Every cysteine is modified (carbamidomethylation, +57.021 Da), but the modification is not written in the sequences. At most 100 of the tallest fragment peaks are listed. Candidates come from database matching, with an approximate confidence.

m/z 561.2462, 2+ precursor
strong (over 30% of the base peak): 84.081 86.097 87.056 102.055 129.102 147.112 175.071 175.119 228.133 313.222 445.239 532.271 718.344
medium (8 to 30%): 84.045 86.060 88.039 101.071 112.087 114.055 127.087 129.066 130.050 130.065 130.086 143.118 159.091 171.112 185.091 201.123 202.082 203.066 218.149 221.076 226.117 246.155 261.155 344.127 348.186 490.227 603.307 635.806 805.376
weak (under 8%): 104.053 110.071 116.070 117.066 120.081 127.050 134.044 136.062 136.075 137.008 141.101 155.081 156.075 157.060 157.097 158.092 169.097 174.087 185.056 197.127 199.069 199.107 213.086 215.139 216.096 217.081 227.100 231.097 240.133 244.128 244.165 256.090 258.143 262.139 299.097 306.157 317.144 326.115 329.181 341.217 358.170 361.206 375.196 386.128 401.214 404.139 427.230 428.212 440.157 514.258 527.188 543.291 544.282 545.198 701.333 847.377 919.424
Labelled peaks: 129.10 is y1-H2O; 445.24 is y4; 532.27 is y5; 84.08 is immonium K-NH3; 147.11 is y1; 718.34 is y6; 87.06 is immonium N; 175.07 is a2; 203.07 is b2; 130.09 is y1-NH3; 805.38 is y7; 88.04 is a1; 261.16 is y2; 159.09 is immonium W; 348.19 is y3; 919.42 is y8; 299.10 is b3-H2O; 244.13 is y2-NH3; 427.23 is y4-H2O; 404.14 is b4; 386.13 is b4-H2O; 514.26 is y5-H2O; 185.06 is b2-H2O; 428.21 is y4-NH3
Suggested sequence: DSNSWSPSNK
Probability correct: 99%
Elemental formula: C46H68N14O19; Precursor mass error: -0.6 ppm; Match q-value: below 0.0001; Residues the ladder does not order: D1-S2

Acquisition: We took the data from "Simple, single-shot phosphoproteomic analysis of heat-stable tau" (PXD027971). The study covers Macaca mulatta and Rattus norvegicus. Recorded for this sample: material: dorsolateral prefrontal cortex; time: 15.5 years of age; age group: young; extract: heat-stable fraction, total lysate (unenriched). Protease: trypsin. Mass spectrometer: Q Exactive.